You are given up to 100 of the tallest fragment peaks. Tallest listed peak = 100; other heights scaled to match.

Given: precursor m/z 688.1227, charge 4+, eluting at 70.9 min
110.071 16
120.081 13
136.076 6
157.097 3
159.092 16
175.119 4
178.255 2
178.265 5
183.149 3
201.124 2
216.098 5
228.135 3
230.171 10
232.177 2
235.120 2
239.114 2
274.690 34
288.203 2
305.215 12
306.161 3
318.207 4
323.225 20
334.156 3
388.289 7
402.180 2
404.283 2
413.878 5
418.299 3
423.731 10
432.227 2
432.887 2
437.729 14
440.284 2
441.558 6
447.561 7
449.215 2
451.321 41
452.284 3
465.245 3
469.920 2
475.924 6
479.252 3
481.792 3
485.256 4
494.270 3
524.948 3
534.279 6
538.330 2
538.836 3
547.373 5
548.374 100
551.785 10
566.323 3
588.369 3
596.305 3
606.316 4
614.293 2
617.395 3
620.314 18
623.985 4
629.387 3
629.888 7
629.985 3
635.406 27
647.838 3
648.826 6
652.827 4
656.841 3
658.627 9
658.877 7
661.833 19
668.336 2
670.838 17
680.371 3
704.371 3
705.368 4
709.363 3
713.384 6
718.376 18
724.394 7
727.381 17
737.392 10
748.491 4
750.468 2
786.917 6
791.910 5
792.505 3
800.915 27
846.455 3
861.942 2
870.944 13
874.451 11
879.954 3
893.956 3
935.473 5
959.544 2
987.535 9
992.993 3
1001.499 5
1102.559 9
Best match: (tmtpro)-FNGGGHIN(deam)HTIFWTNLSPK(tmtpro)
Confidence: 99%
Modifications: a TMTpro tag on the N-terminus, deamidation on N8 and a TMTpro tag on K19
Calculated mass: 2748.4633 Da
Mass error: -0.6 ppm
Explained intensity: 70%
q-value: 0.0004
Protein: Superoxide dismutase [Mn], mitochondrial (Sod2, P09671)
Protein positions: 90-108
Organism: Mus musculus
Stretches of unproven order: none
Assignments:
548.37  y2
451.32  y1
274.69  y2(2+)
800.92  b12(2+)
635.41  y3
661.83  b10-H2O(2+)
620.31  b9(2+)
718.38  b11-H2O(2+)
727.38  b11(2+)
670.84  b10(2+)
159.09  W immonium
110.07  H immonium
437.73  b6(2+)
120.08  F immonium
305.22  intact tag
874.45  b6
737.39  b5
551.79  b8(2+)
987.54  b7
1102.56  b8
447.56  b10(3+)
534.28  b12(3+)
1001.50  b15(2+)
216.10  int TN
935.47  b14-H2O(2+)
413.88  b9(3+)
791.91  b12-H2O(2+)
485.26  b11(3+)
318.21  y3(2+)
606.32  b3-NH3
748.49  y4
334.16  int FW
228.14  int NL
893.96  b13(2+)
846.46  a6
452.28  b1
992.99  b15-NH3(2+)
596.31  b13(3+)
306.16  int FW-CO
617.40  y3-H2O
629.99  b14(3+)
494.27  b7(2+)
680.37  b4
566.32  b2
201.12  int LS
239.11  int HT
402.18  int WTN
538.33  a2
959.54  a7

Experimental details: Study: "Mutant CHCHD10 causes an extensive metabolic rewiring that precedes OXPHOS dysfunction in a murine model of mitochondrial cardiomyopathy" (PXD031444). The sample was obtained from Mus musculus. Experimental condition: material: heart. Digestion: trypsin. The spectra come from Orbitrap Fusion Lumos, and fragmentation was by HCD.